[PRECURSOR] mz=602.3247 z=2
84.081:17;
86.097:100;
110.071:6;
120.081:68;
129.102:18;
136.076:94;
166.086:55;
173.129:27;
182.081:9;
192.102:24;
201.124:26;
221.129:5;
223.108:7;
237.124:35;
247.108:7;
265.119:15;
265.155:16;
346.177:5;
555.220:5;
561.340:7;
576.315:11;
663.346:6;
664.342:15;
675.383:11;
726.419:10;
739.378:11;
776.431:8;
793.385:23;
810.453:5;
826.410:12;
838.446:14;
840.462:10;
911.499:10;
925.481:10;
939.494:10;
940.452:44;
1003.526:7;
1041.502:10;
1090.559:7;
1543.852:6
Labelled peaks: 166.086 [y1], 265.155 [y2], 726.419 [y6], 840.462 [y7], 1003.526 [y8], 1090.559 [y9], 201.124 [b2], 663.346 [b6], 776.431 [b7], 939.494 [b8], 346.177 [b3-H2O], 173.129 [a2], 911.499 [a8], 84.081 [immonium K-NH3], 86.097 [immonium L/I], 120.081 [immonium F], 136.076 [immonium Y]
First choice: ISYNGKLYVF
Conf.: 99%
Modified residues: none
Mass error: +1.1 ppm
Intensity explained: 61%
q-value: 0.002
From protein: Kelch-like protein 15 (KLHL15, Q96M94)
Species: Homo sapiens
Residues whose order the peaks leave open: G5-K6

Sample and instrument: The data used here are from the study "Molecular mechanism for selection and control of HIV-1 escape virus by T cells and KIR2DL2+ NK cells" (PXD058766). Species listed for the study: Homo sapiens and Human immunodeficiency virus 1. Sample details: strain: CD4.221-C*12:02; material: B lymphoblastoid cells; treatment: HIV-1 NL4-3 PolV472A infection; genotype: virus Pol V472A mutant; time: 3 days post infection; extract: HLA class I peptides (W6/32 immunoprecipitation); fraction: even fraction pool. Sample preparation did not include digestion with a protease. For these measurements the instrument was Q Exactive HF.